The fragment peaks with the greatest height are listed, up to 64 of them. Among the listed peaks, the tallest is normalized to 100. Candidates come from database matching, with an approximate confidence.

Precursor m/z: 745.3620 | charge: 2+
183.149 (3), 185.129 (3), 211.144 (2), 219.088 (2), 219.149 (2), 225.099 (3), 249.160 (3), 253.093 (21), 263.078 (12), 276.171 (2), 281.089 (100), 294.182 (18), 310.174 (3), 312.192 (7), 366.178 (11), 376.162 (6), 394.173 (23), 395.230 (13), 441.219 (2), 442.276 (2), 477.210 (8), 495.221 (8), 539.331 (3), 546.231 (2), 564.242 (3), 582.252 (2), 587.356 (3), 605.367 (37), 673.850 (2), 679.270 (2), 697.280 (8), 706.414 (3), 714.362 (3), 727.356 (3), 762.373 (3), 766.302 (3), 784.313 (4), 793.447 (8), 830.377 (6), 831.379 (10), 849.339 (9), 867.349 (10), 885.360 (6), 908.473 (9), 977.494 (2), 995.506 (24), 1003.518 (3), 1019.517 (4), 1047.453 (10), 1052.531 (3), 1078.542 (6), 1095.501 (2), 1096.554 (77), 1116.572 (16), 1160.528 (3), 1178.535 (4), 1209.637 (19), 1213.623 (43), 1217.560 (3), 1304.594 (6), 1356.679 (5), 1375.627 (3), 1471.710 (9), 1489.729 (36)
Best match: (+27.99)-DHITSDSTPLTFK
Chance of being right: 85%
Also possible: nothing close
Intensity explained: 75%
Backbone bonds with an ion: 10 of 12
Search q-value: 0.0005
Source protein: Nucleoporin NUP159 (NUP159, P40477)
Protein's organism: Saccharomyces cerevisiae
Stretches of unproven order: P9-L10, F12-K13
Peaks accounted for: 183.149 is int. PL-CO, 211.144 is int. PL, 253.093 is a2, 263.078 is b2-H2O, 276.171 is y2-H2O, 281.089 is b2, 294.182 is y2, 312.192 is int. TPL, 366.178 is a3, 376.162 is b3-H2O, 394.173 is b3, 395.230 is y3, 477.210 is b4-H2O, 495.221 is b4, 564.242 is b5-H2O, 582.252 is b5, 587.356 is y5-H2O, 605.367 is y5, 673.850 is y12^2+, 679.270 is b6-H2O, 697.280 is b6, 706.414 is y6, 766.302 is b7-H2O, 784.313 is b7, 793.447 is y7, 867.349 is b8-H2O, 885.360 is b8, 908.473 is y8, 977.494 is y9-H2O, 995.506 is y9, 1078.542 is y10-H2O, 1095.501 is b10, 1096.554 is y10, 1178.535 is b11-H2O, 1209.637 is y11, 1489.729 is prec

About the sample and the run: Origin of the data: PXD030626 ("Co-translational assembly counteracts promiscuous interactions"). The sample was prepared from Saccharomyces cerevisiae. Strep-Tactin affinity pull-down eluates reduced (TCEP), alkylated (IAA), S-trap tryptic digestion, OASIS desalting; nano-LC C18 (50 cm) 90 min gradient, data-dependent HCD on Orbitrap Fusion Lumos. The proteins underwent trypsin digestion. The instrument used was Orbitrap Fusion Lumos. The software merged each recognised isotope cluster into one peak at charge 1.